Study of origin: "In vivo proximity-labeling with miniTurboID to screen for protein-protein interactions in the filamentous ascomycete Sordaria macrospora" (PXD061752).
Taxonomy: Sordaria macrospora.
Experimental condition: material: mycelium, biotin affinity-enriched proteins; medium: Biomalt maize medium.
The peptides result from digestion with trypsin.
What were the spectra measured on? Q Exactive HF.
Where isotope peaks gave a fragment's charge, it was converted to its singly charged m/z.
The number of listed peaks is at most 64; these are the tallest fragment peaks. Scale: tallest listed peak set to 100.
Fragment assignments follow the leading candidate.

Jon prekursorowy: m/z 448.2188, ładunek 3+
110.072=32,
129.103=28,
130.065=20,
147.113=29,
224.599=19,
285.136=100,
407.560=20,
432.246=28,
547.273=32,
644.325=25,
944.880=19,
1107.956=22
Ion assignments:
110.072  Imm-H
129.103  y1-H2O
147.113  y1
285.136  b2
432.246  y4
547.273  y5
644.325  y6
Sequence: FHWDLPDGLDK
Chance of being right: 99%
Modifications: none
Mass error: -0.6 ppm
Intensity explained: 73%
From protein: beta-glucosidase (SMACR_02293, A0A8S8ZHS7)
Protein positions: 119-129
Termini: one end was not made by the enzyme
Stretches of unproven order: F1-H2, W3-L5, G8-D10